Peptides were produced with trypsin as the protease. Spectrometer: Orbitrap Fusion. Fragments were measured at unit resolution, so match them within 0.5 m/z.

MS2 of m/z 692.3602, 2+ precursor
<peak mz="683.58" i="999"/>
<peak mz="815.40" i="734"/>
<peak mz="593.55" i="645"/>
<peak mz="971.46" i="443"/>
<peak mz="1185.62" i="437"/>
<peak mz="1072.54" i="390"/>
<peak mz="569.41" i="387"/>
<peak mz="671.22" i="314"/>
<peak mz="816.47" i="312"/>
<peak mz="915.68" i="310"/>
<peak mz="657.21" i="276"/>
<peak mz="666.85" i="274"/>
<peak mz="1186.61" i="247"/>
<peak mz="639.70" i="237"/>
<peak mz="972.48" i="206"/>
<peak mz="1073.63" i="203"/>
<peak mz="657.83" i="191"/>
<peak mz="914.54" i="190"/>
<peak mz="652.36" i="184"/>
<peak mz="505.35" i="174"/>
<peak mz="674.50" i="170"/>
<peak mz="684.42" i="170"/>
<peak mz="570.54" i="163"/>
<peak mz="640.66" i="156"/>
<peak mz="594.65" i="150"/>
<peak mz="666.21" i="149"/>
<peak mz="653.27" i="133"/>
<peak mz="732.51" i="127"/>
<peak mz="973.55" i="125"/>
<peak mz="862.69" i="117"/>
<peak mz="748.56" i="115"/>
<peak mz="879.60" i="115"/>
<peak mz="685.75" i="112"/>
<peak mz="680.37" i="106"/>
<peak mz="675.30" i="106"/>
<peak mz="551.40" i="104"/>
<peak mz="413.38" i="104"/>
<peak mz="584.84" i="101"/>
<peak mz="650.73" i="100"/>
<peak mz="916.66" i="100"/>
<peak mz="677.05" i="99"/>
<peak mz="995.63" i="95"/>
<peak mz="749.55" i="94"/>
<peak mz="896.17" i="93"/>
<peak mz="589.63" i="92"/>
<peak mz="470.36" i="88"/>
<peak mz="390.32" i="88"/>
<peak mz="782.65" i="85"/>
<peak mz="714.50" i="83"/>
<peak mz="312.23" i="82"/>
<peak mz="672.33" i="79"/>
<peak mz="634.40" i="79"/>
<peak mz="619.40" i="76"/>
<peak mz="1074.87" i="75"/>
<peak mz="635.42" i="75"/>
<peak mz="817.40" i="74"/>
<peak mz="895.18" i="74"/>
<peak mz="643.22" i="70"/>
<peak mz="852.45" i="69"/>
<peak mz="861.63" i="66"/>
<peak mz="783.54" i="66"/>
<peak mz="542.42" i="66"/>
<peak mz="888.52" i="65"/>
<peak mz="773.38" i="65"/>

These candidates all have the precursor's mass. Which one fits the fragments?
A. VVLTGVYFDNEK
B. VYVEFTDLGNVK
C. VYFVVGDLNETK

Final answer: A, VVLTGVYFDNEK.

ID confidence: very high
Marked peaks:
precursor-H2O 2+: 683.58
y6: 815.40
y10 2+: 593.55
y8: 971.46
y10: 1185.62
y9: 1072.54
b6: 569.41
y6 M+1: 816.47
y10 M+1: 1186.61
y8 M+1: 972.48
y9 M+1: 1073.63
y7: 914.54
y5: 652.36
y4: 505.35
b6 M+1: 570.54
b7: 732.51
b8: 879.60
b6-H2O: 551.40
b4: 413.38
b5: 470.36
y3: 390.32
b7-H2O: 714.50
b3: 312.23
b8-H2O: 861.63